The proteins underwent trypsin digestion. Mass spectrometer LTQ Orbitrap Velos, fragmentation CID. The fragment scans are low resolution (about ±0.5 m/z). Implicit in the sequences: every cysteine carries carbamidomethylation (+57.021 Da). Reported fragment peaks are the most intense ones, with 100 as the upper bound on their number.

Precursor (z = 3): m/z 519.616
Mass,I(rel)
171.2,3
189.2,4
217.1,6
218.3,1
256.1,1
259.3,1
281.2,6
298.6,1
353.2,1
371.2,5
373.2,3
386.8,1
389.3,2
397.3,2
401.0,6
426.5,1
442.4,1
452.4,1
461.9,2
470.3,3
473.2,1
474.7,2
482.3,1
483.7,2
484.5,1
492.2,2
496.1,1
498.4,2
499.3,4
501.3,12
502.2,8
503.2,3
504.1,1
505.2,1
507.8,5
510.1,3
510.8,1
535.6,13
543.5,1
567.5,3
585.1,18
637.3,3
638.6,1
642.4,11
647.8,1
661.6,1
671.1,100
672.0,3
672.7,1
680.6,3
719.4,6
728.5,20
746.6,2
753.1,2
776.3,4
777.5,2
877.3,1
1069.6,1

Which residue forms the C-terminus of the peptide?
Lysine (K)

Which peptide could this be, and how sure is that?
TDGDVFELLHVLAK
Confidence in the match: 99%

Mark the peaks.
y12++ 671.1, y13++ 728.5, y10++ 585.1, y9++ 535.6, y11++ 642.4, b2 217.1, b4-H2O 371.2, a2 189.2, y5 567.5, b5-H2O 470.3, y6 680.6, b4 389.3

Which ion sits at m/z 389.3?
The annotation at m/z 389.3 is b4, which stands for the first 4 residues (TDGD), charge 1+.